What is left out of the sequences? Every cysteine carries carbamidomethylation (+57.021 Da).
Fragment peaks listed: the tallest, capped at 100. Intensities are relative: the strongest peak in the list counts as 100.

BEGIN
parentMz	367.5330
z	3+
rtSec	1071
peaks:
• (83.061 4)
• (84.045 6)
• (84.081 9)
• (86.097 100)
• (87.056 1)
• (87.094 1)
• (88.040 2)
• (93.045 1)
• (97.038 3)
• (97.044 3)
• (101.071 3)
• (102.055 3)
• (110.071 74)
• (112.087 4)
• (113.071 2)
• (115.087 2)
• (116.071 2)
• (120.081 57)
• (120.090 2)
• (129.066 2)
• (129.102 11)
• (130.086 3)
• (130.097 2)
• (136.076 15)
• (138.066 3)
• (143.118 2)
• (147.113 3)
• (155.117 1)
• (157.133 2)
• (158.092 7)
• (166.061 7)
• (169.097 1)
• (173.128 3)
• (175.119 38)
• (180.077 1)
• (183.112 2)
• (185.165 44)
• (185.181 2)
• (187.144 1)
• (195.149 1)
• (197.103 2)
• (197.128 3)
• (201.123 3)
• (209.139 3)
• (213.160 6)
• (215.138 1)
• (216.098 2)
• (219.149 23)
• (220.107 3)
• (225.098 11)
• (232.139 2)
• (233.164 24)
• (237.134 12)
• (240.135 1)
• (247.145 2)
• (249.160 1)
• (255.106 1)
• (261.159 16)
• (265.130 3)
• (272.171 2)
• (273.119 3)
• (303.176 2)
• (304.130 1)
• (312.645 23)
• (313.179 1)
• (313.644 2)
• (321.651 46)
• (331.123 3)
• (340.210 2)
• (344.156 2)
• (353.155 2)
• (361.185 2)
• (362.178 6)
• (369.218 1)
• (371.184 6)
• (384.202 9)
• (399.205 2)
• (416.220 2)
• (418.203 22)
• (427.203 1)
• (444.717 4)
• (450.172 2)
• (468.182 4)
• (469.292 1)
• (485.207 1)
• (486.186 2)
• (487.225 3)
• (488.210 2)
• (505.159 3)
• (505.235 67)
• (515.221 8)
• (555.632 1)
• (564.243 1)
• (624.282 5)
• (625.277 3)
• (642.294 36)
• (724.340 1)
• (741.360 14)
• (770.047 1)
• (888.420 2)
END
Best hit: VLFVHSGADR
Probability: 99%
Elemental formula: C49H77N15O14; Protein: Chondroitin sulfate proteoglycan 4 (CSPG4, Q6UVK1); Location: 1091-1100; Measured neutral mass: 1099.577 Da; Residues whose order the peaks leave open: V1-L2, A8-D9
Fragment matches:
ion	m/z
y1	175.119
y3	361.185
y4	418.203
y5	505.235
y6	642.294
y6^2	321.651
y7	741.360
y7^2	371.184
y8^2	444.717
b2	213.160
y1-NH3	158.092
y2-NH3	273.119
y3-NH3	344.156
y5-H2O	487.225
y5-NH3	488.210
y6-H2O	624.282
y6-H2O^2	312.645
y7-NH3	724.340
y7-H2O^2	362.178
b2-H2O	195.149
a2	185.165
internal GA-CO	101.071
internal GA	129.066
internal HS-CO	197.103
internal VH-CO	209.139
internal SGA	216.098
internal FV-CO	219.149
internal HS	225.098
internal LF-CO	233.164
internal VH	237.134
internal FV	247.145
internal LF	261.159
internal SGAD	331.123
internal HSGA	353.155
internal FVH	384.202
imm. L/I	86.097
imm. D	88.040
imm. H	110.071
imm. R-NH3	112.087
imm. F	120.081

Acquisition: The origin of the sample is Homo sapiens. Blue-native PAGE of mitochondrial complexes, lanes cut into 60 slices; in-gel reduction, alkylation, trypsin digestion; nano-LC C18 30 min gradient on Q Exactive Plus, data-dependent acquisition, label-free. Sample details: run type: fraction series; strain: 143B osteosarcoma-derived cybrid; genotype: lacking mitochondrial MT-CO1 (Cox1); extract: blue-native gel slice, in-gel tryptic digest; fraction: 30. Proteins were digested with trypsin. Tandem mass spectra were obtained by HCD.